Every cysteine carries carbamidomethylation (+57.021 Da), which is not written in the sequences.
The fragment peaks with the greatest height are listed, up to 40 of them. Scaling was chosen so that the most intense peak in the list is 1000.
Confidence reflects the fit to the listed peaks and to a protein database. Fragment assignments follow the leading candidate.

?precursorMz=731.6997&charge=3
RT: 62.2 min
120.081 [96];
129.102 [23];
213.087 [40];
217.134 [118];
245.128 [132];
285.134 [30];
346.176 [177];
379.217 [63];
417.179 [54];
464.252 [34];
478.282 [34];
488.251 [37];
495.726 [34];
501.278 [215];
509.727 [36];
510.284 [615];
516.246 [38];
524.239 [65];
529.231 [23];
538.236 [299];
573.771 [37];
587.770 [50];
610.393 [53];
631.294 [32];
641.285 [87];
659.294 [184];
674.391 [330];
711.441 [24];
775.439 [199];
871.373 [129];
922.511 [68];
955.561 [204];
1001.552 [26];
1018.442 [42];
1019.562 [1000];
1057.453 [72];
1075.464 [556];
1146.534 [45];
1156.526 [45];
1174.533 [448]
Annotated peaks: 464.252: y4 | 674.391: y6 +PI | 775.439: y7 +T | 922.511: y8 +F | 1019.562: y9 +P | 510.284: y9++ | 285.134: b2 +HF | 659.294: b5 +TSW | 871.373: b7 +PD | 1018.442: b8 +F | 509.727: b8++ | 1075.464: b9 +G | 538.236: b9++ | 1174.533: b10 +V | 587.770: b10++ | 129.102: y1-H2O | 610.393: y6-CH4SO | 711.441: y7-CH4SO | 379.217: y7-H2O++ | 955.561: y9-CH4SO | 1001.552: y9-H2O | 478.282: y9-CH4SO++ | 501.278: y9-H2O++ | 641.285: b5-H2O | 1057.453: b9-H2O | 529.231: b9-H2O++ | 1156.526: b10-H2O | 1146.534: a10 | 213.087: int PD | 217.134: int PF-CO | 245.128: int PF | 346.176: int PFT | 417.179: int PDFG | 516.246: int PDFGV | 120.081: immonium F
Sequences that fit:
  HFTSWPDFGVPFTPIGM(ox)LK (0.99)
PTMs: oxidation on M17 | Molecular formula: C106H149N23O26S | Calculated monoisotopic mass: 2192.0765 Da | Precursor mass error: +0.4 ppm | Intensity explained: 96% | Bonds covered: 10 of 18 | Order taken from the database: H1-F2, T3-W5, P6-D7, P14-I15, G16-K19

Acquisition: The sample originates from Homo sapiens. Which fragmentation method? HCD.